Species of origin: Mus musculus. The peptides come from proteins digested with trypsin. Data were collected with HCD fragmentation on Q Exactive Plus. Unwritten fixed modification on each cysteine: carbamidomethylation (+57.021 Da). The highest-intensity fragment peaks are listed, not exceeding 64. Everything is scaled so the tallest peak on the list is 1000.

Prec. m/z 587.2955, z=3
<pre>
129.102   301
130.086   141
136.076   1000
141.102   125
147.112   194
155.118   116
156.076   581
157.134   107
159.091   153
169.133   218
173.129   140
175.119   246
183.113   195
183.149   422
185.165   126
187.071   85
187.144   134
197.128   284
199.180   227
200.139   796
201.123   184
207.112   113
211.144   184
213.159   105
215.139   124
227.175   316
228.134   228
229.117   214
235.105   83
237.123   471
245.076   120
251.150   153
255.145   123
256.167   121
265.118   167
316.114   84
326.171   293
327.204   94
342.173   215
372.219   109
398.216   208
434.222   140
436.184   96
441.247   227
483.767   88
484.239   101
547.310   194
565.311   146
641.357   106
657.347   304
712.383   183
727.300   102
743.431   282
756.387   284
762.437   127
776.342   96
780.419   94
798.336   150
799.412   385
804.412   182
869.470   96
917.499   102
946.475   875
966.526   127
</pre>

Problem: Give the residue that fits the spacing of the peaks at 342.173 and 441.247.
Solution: The step is 99.074; valine (V) has residue mass 99.068 and matches it.

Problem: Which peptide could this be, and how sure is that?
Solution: TYADELTPIDSIVSVH
ID confidence: very strong, 99%

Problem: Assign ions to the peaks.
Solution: y1 at 156.076, y2 at 255.145, y3 at 342.173, y4 at 441.247, y6 at 641.357, y7 at 756.387, y8 at 869.470, y9 at 966.526, y9(2+) at 483.767, b2 at 265.118, b7-18 at 776.342, a2 at 237.123, int(ADE) at 316.114, int(PID) at 326.171, Imm-Y at 136.076

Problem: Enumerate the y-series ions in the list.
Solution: y1, y2, y3, y4, y6, y7, y8 and y9.

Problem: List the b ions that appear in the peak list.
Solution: b2.

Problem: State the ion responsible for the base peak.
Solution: The ion Imm-Y gives the peak at m/z 136.076; it corresponds to the immonium ion of tyrosine.

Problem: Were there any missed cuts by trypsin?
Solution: No missed sites.